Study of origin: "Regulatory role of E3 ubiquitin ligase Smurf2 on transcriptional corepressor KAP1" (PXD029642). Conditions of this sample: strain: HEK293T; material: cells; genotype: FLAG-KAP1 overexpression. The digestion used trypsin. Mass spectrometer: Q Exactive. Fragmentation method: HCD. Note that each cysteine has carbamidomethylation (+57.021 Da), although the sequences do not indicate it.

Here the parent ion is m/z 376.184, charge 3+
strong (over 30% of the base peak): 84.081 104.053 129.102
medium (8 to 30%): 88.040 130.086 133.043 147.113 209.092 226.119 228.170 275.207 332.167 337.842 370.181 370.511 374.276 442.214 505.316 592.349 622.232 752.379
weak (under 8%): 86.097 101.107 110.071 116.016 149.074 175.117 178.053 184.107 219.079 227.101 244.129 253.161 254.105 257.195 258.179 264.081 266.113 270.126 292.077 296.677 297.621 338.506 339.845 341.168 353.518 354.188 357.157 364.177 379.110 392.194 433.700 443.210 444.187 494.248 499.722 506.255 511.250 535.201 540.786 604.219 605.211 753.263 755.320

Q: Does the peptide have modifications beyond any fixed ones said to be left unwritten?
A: Negative.

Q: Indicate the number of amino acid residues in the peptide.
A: It has 9 residues.

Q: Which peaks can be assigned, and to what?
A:
147.113	y1+
275.207	y2+
374.276	y3+
505.316	y4+
253.161	y4++
592.349	y5+
296.677	y5++
752.379	y6+
442.214	y7++
337.842	y8+++
244.129	b2+
535.201	b4+
622.232	b5+
129.102	y1-H2O+
130.086	y1-NH3+
257.195	y2-H2O+
258.179	y2-NH3+
433.700	y7-NH3++
226.119	b2-H2O+
227.101	b2-NH3+
357.157	b3-H2O+
604.219	b5-H2O+
605.211	b5-NH3+
88.040	a1+
370.181	p-H2O+++
370.511	p-NH3+++
219.079	int SM
228.170	int VK
264.081	int MC-CO
292.077	int MC
379.110	int MCS
84.081	immonium K-NH3
101.107	immonium K
104.053	immonium M
133.043	immonium C(cam)

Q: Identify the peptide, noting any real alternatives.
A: DKMCSMVKK
Probability: 99%